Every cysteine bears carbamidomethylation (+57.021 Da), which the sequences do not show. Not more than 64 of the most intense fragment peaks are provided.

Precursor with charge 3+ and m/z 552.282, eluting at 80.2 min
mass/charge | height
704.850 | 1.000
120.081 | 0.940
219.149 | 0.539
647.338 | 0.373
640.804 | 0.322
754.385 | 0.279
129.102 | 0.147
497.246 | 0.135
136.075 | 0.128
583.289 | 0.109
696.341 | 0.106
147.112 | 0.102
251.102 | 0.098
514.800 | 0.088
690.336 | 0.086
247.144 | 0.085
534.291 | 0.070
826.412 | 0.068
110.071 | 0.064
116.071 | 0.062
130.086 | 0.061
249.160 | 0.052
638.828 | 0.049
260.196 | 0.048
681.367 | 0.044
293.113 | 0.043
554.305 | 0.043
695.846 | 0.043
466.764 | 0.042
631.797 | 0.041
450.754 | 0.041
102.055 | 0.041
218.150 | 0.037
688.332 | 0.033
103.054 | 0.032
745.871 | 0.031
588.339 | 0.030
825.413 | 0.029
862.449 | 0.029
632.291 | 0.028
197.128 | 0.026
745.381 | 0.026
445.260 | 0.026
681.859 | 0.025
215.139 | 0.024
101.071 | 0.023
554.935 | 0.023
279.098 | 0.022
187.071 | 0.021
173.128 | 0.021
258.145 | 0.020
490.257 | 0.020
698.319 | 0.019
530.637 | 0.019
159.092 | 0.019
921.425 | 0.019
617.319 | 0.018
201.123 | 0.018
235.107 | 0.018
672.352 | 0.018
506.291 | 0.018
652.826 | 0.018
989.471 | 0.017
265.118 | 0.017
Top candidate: FVDGEWYRARVEK
Probability: 99%
Modifications: none
Calculated monoisotopic mass: 1653.8263 Da
Explained intensity: 66%
Cleavages seen: 5 of 12
From protein: Staphylococcal nuclease domain-containing protein 1 (SND1, Q7KZF4)
Protein positions: 740-752
Organism: Homo sapiens
Precursor neutral mass: 1653.824 Da
Assignments: y1+ at 147.112; y8++ at 554.305; y10++ at 647.338; y11++ at 704.850; y12++ at 754.385; b2+ at 247.144; y1-H2O+ at 129.102; y1-NH3+ at 130.086; y2-H2O+ at 258.145; y10-NH3++ at 638.828; y11-H2O++ at 695.846; y11-NH3++ at 696.341; y12-H2O++ at 745.381; a2+ at 219.149; int. GE at 187.071; imm E at 102.055; imm F at 120.081; imm Y at 136.075; imm W at 159.092

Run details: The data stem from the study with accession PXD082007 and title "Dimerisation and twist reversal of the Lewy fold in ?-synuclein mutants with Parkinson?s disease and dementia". Taxonomy: Homo sapiens. Recorded for this sample: material: brain; extract: sarkosyl-insoluble fraction; method: label-free LC-MS/MS, Q Exactive Plus. Digest: trypsin. Fragmentation method: HCD.